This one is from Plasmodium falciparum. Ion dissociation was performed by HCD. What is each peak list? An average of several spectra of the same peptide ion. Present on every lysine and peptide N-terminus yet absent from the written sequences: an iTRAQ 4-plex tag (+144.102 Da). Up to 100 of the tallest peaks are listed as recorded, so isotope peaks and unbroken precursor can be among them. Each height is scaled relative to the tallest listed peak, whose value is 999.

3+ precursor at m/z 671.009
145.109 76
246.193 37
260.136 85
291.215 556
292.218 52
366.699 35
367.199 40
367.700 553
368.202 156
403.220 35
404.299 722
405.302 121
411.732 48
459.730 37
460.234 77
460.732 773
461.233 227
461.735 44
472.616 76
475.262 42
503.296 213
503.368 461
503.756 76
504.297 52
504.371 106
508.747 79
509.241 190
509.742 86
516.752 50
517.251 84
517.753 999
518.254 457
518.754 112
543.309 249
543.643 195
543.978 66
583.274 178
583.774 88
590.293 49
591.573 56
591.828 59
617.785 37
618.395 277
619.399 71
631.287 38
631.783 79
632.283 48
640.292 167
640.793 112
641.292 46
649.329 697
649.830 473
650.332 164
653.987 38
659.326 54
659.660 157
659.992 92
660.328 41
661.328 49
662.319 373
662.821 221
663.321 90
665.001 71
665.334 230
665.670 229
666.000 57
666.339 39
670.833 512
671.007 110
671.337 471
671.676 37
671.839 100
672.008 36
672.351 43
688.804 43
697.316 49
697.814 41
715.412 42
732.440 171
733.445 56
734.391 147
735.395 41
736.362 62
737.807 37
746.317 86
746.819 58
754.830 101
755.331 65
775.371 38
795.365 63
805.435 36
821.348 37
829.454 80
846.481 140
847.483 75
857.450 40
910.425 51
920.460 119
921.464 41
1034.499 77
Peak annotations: 145.109 = intact tag | 260.136 = b1 | 291.215 = y1 | 292.218 = y1 M+1 | 367.700 = b4²⁺ | 368.202 = b4²⁺ M+1 | 403.220 = b5²⁺ | 404.299 = y2 | 405.302 = y2 M+1 | 460.732 = b6²⁺ | 461.233 = b6²⁺ M+1 | 461.735 = b6²⁺ M+2 | 475.262 = int(KSD) | 503.368 = y3 | 504.371 = y3 M+1 | 508.747 = b7-H2O²⁺ | 509.241 = b7-NH3²⁺ | 509.742 = b7-NH3²⁺ M+1 | 517.753 = b7²⁺ | 518.254 = b7²⁺ M+1 | 518.754 = b7²⁺ M+2 | 583.274 = b8²⁺ | 583.774 = b8²⁺ M+1 | 618.395 = y4 | 619.399 = y4 M+1 | 631.287 = b9-H2O²⁺ | 631.783 = b9-NH3²⁺ | 632.283 = b9-NH3²⁺ M+1 | 640.292 = b9²⁺ | 640.793 = b9²⁺ M+1 | 641.292 = b9²⁺ M+2 | 665.001 = precursor-H2O³⁺ | 665.334 = precursor-NH3³⁺ | 665.670 = precursor-NH3³⁺ M+1 | 666.000 = precursor-NH3³⁺ M+2 | 666.339 = precursor-NH3³⁺ M+3 | 671.007 = precursor³⁺ | 688.804 = b10-NH3²⁺ | 697.316 = b10²⁺ | 697.814 = b10²⁺ M+1 | 715.412 = y5-NH3 | 732.440 = y5 | 733.445 = y5 M+1 | 734.391 = b4 | 735.395 = b4 M+1 | 746.317 = b11-NH3²⁺ | 746.819 = b11-NH3²⁺ M+1 | 754.830 = b11²⁺ | 755.331 = b11²⁺ M+1 | 795.365 = b12-H2O²⁺ | 805.435 = b5 | 829.454 = y6-NH3 | 846.481 = y6 | 847.483 = y6 M+1 | 920.460 = b6 | 921.464 = b6 M+1 | 1034.499 = b7
Candidates:
#1 DKSDADNMNNDVIK (prob. 99%)
Molecular formula: C74[13C]9H139N22[15N]3O30S
Explained intensity: 63%
Residues whose order the peaks leave open: K2-D4